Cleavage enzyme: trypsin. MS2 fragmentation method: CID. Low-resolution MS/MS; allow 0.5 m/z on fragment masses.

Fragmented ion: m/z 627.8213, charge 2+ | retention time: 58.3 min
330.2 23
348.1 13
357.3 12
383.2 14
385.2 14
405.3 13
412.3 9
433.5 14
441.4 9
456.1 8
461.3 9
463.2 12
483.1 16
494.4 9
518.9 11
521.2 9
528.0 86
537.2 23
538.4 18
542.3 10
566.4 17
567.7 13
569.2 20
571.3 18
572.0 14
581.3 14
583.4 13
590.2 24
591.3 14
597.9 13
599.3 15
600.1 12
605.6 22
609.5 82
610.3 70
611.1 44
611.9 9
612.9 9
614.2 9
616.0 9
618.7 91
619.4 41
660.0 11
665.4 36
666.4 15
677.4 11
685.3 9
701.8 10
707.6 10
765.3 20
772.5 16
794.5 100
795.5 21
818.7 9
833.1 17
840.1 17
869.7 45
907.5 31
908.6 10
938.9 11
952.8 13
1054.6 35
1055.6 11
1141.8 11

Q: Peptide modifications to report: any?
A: No, there is none to report.

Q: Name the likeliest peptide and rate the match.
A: LSFLEQDQFK (prob. 99%)

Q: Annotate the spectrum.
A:
mz,ion
537.2,y4
665.4,y5
794.5,y6
907.5,y7
1054.6,y8
528.0,y8(2+)
571.3,y9(2+)
348.1,b3
461.3,b4
590.2,b5
330.2,b3-H2O
618.7,precursor-H2O(2+)
666.4,y5 isotope
795.5,y6 isotope
908.6,y7 isotope
1055.6,y8 isotope

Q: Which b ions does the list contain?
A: b3, b4 and b5.

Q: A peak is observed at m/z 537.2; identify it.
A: The m/z 537.2 peak is y4, meaning the last 4 residues (DQFK), charge 1+.

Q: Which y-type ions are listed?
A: y4, y5, y6, y7, y8 and y9.